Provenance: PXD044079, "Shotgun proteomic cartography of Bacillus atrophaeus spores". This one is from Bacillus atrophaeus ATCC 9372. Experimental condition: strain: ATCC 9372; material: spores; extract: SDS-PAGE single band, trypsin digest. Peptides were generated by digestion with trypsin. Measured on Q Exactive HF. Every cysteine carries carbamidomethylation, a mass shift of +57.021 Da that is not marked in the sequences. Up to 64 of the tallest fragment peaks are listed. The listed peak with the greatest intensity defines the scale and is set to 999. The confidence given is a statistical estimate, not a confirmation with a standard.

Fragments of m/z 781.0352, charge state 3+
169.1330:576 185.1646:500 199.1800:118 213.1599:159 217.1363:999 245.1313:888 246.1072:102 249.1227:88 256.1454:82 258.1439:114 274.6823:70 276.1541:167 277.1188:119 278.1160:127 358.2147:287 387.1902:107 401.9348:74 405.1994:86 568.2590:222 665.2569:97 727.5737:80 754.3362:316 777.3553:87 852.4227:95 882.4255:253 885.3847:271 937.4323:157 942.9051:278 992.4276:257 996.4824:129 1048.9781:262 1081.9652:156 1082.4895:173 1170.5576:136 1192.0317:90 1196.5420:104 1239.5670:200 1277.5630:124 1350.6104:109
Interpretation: IMLVDGSEEQDEIKWYEEK 99%
PTMs: none; Calculated mass: 2340.0831 Da; Bonds covered: 10 of 18; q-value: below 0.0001; Protein match: SIR2-like domain-containing protein (BATR1942_18100, A0ABM5M326); Location: 47-65; Species: Bacillus atrophaeus; Order not fixed by the main ion series: I1-M2, G6-Q10, D11-I13, E18-K19
Identified fragments:
169.1330 576 ?
185.1646 500 internal-LV-CO
199.1800 118 ?
213.1599 159 internal-LV
217.1363 999 a2
245.1313 888 b2
246.1072 102 ?
249.1227 88 ?
256.1454 82 ?
258.1439 114 y2-H2O
274.6823 70 ?
276.1541 167 y2
277.1188 119 ?
278.1160 127 ?
358.2147 287 b3
387.1902 107 y3-H2O
401.9348 74 ?
405.1994 86 y3
568.2590 222 y4
665.2569 97 ?
727.5737 80 ?
754.3362 316 y5
777.3553 87 ?
852.4227 95 ?
882.4255 253 y6
885.3847 271 y14++
937.4323 157 ?
942.9051 278 y15++
992.4276 257 y16++
996.4824 129 ?
1048.9781 262 y17++
1081.9652 156 ?
1082.4895 173 ?
1170.5576 136 ?
1192.0317 90 ?
1196.5420 104 ?
1239.5670 200 y9
1277.5630 124 ?
1350.6104 109 y10-NH3